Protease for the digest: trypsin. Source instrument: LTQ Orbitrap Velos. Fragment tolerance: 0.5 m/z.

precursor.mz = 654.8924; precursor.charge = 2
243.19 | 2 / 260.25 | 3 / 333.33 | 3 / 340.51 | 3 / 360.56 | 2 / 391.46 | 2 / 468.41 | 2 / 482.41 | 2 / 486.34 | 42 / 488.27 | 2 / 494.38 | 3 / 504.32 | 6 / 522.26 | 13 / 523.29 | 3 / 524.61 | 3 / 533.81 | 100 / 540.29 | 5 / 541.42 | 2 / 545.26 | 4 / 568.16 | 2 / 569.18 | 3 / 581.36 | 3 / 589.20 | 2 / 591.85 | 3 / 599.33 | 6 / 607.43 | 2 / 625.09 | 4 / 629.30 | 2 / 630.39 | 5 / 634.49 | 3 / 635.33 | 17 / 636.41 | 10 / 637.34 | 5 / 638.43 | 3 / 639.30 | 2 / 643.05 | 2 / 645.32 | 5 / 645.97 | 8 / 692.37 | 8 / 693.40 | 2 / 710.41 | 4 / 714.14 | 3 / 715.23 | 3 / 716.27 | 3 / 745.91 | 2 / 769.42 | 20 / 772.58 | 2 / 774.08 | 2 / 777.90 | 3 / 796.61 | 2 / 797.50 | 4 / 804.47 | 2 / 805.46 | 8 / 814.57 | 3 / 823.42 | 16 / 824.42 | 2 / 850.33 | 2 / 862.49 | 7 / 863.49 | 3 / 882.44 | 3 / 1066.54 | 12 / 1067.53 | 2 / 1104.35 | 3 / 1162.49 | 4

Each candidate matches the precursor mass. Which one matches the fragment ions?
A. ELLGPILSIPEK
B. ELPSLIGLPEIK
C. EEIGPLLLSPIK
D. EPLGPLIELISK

Choice B (ELPSLIGLPEIK). Matching the b and y ions to the spectrum gives 6 for A, 13 for B, 3 for C and 6 for D.

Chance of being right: 99%
Assigned peaks: 260.25 [y2], 486.34 [y4], 599.33 [y5], 769.42 [y7], 882.44 [y8], 1066.54 [y10], 533.81 [y10 2+], 540.29 [b5], 710.41 [b7], 823.42 [b8], 522.26 [b5-H2O], 635.33 [b6-H2O], 692.37 [b7-H2O], 805.46 [b8-H2O], 645.97 [prec-H2O 2+], 523.29 [b5-H2O M+1], 541.42 [b5 M+1], 693.40 [b7-H2O M+1], 824.42 [b8 M+1], 1067.53 [y10 M+1]